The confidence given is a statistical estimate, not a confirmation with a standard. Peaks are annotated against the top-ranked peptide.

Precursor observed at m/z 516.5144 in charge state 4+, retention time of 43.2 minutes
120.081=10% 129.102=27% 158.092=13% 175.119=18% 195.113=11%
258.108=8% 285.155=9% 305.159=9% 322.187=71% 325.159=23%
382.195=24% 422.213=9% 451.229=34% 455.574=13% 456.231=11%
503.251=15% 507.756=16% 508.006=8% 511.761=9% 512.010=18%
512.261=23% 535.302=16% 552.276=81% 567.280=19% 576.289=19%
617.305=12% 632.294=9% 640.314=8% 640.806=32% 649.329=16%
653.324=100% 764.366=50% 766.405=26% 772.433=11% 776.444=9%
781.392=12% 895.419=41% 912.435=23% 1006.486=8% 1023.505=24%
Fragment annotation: {"y5": 653.324, "y4": 552.276, "y2": 322.187, "b7-NH3": 764.366, "y3": 451.229, "b11-NH3++": 640.806, "y6": 766.405, "y8": 1023.505, "b7-H2O++": 382.195, "b3-NH3": 325.159, "b8": 912.435, "y8++": 512.261, "b10-NH3++": 576.289, "parent-H2O++++": 512.010, "y1": 175.119, "b5-NH3": 535.302, "y8-H2O++": 503.251, "a2": 158.092, "b7": 781.392, "immonium F": 120.081, "y2-NH3": 305.159, "b9-H2O++": 511.761, "b4-NH3": 422.213, "y8-NH3": 1006.486, "int. QE": 258.108, "b11-H2O++": 640.314}
Best match: QGRPLNDMKQELTTEFR
Estimated probability: 0.99
Modified residues: none
Chemical formula: C87H143N27O29S
Bond coverage: 9 of 16
Taxon: Homo sapiens
Precursor neutral mass: 2062.028 Da

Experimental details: Species sampled: Homo sapiens. Proteolytic enzyme: trypsin. Tandem mass spectra were obtained by HCD.